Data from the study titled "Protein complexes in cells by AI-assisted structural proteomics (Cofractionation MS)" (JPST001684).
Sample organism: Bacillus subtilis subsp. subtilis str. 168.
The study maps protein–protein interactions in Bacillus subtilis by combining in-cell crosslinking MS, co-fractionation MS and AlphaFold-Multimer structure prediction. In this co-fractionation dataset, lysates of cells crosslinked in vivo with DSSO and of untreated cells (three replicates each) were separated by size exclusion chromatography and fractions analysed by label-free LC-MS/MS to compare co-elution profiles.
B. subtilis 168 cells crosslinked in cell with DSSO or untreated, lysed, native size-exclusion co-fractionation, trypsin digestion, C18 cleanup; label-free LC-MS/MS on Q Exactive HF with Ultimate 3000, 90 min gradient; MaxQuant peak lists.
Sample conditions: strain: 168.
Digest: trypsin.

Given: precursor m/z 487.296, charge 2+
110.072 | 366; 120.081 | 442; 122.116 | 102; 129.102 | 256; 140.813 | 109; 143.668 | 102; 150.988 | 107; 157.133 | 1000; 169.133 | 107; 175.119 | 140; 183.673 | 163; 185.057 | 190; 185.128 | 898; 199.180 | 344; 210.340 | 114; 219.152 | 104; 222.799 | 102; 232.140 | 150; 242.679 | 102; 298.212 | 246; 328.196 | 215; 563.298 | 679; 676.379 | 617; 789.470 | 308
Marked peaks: 175.119 = y1, 232.140 = y2, 563.298 = y5, 676.379 = y6, 789.470 = y7, 185.128 = b2, 298.212 = b3, 328.196 = y3-NH3, 157.133 = a2
Match: ALILSMLGR
P(correct): 0.99
Modifications: none | Elemental formula: C43H80N12O11S | Monoisotopic mass: 972.5790 Da | Matched intensity: 61% | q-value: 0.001 | From protein: Putative ATP-dependent helicase/translocase YwqA (ywqA, P94593) | Position in protein: 716-724 | Species: Bacillus subtilis | Order not fixed by the main ion series: A1-L2, S5-L7